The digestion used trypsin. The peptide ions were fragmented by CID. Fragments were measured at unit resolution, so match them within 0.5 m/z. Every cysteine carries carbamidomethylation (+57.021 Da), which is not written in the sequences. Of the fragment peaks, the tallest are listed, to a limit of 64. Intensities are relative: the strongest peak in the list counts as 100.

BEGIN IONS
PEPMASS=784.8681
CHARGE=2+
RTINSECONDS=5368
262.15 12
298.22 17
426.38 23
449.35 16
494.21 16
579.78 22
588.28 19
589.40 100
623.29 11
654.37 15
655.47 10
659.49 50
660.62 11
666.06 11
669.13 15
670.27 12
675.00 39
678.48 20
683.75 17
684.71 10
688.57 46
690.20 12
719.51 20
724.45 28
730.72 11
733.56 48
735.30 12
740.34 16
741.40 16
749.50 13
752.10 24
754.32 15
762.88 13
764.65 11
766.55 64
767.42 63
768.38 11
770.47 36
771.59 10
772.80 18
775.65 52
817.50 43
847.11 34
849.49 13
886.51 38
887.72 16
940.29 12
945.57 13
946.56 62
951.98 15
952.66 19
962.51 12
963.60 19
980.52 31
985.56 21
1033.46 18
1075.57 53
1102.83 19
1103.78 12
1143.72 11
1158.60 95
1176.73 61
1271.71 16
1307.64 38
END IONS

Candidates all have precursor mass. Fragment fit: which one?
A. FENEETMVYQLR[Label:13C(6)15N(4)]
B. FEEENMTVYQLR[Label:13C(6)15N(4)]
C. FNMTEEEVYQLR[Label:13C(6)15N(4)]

C, which is FNMTEEEVYQLR[Label:13C(6)15N(4)]. The counts of b and y ions that match are 7 for A, 7 for B and 17 for C.

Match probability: 99%
Annotated peaks: 298.22 -> y2; 426.38 -> y3; 589.40 -> y4; 688.57 -> y5; 817.50 -> y6; 946.56 -> y7; 1075.57 -> y8; 1176.73 -> y9; 1307.64 -> y10; 654.37 -> y10^2; 262.15 -> b2; 494.21 -> b4; 623.29 -> b5; 980.52 -> b8; 1271.71 -> b10; 735.30 -> b6-NH3; 962.51 -> b8-H2O; 775.65 -> prec-H2O^2